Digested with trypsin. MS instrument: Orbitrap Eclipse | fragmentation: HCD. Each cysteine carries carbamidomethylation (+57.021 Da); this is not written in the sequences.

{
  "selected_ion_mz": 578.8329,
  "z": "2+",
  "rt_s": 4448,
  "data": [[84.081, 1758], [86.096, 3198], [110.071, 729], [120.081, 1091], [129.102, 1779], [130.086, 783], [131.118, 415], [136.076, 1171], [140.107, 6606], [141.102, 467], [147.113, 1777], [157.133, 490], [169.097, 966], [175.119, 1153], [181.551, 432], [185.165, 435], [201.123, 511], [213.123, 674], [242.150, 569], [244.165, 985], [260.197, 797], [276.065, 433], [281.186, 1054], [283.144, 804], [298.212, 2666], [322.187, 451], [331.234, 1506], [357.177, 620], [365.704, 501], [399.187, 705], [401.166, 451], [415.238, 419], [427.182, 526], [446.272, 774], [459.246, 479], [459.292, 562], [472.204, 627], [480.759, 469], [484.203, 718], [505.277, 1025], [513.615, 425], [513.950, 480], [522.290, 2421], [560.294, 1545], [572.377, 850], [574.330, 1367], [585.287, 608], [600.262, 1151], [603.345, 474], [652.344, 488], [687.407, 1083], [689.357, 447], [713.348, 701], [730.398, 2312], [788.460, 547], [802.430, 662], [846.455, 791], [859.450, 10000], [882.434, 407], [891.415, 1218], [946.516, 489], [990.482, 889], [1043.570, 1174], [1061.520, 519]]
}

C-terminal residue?
Lysine [K].

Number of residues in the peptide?
Residue count: 10.

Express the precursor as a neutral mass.
That works out to 1155.651 Da: (m/z − 1.00728) × 2.

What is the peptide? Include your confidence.
LK[Propionyl]GDDLQAIK, 90%

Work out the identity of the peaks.
  859.450 y8+
  86.096 L/I immonium
  298.212 b2+
  522.290 y9++
  129.102 y1-H2O+
  147.113 y1+
  84.081 K-NH3 immonium
  331.234 y3+
  1043.570 y9+
  687.407 y6+
  281.186 b2-NH3+
  572.377 y5+
  260.197 y2+
  130.086 y1-NH3+
  802.430 y7+
  472.204 internal K[Propionyl]GDD
  357.177 internal K[Propionyl]GD
  585.287 b5+
  242.150 internal K[Propionyl]G
  459.292 y4+
  401.166 internal GDDL

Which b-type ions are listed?
b2 and b5.